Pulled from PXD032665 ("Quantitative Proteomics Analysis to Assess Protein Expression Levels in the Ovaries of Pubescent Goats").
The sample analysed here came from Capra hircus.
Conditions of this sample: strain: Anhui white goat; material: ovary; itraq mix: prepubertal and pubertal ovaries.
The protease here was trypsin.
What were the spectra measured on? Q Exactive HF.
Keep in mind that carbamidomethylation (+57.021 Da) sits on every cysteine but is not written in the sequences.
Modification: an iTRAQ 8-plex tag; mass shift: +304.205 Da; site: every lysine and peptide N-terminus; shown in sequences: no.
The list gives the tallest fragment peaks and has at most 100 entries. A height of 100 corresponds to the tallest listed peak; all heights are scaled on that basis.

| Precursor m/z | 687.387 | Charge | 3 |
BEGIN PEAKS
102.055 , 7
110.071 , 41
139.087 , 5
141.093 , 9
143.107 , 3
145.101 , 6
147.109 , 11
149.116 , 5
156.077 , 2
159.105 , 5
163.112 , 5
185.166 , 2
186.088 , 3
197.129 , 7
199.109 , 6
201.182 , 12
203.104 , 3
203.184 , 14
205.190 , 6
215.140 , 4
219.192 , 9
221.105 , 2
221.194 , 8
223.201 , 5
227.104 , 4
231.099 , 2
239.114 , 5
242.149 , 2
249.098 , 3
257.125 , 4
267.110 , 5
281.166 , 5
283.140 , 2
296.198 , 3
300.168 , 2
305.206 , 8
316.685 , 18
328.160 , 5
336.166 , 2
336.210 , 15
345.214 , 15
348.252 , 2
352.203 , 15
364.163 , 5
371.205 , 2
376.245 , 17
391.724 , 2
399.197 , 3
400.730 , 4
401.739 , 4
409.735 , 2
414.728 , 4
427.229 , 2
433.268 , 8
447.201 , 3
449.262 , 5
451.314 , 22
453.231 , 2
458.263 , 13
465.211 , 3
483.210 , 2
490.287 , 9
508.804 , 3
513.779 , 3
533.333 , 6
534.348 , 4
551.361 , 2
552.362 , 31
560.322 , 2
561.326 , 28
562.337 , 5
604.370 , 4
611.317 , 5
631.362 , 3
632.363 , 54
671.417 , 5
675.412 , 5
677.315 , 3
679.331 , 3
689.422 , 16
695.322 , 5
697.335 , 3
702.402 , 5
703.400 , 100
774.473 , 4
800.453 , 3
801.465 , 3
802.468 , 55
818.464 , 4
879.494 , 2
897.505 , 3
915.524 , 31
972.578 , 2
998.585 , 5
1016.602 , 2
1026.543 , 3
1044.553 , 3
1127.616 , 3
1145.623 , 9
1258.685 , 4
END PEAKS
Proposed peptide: AGGAAAVITEPEHTK
Chance of being right: 99%
Close rivals: n/a
Modifications: only the fixed ones; Elemental formula: C76[13C]14H150N24[15N]2O28; Bonds covered: 13 of 14; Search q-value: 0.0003; Organism: Capra hircus; Neutral mass: 2059.139 Da
Explained peaks: 703.40 -> b6 | 802.47 -> b7 | 632.36 -> b5 | 110.07 -> Imm-H | 552.36 -> y2 | 915.52 -> y5 | 561.33 -> b4 | 451.31 -> y1 | 376.25 -> b1 | 689.42 -> y3 | 336.21 -> y3-18^2 | 345.21 -> y3^2 | 458.26 -> y5^2 | 490.29 -> b3 | 433.27 -> b2 | 102.06 -> Imm-E | 197.13 -> int(IT-18) | 533.33 -> a4 | 449.26 -> y5-18^2 | 239.11 -> int(HT) | 998.59 -> b9-18 | 671.42 -> y3-18 | 257.13 -> int(GGAA) | 215.14 -> int(IT) | 774.47 -> a7 | 400.73 -> y4-18^2 | 1258.69 -> y8 | 818.46 -> y4 | 604.37 -> a5 | 534.35 -> y2-18 | 1127.62 -> b10-18 | 897.51 -> y5-18 | 800.45 -> y4-18 | 513.78 -> y6-18^2 | 186.09 -> int(GGA) | 1044.55 -> y6 | 1026.54 -> y6-18 | 1016.60 -> b9 | 348.25 -> a1 | 409.74 -> y4^2 | 242.15 -> int(AAV)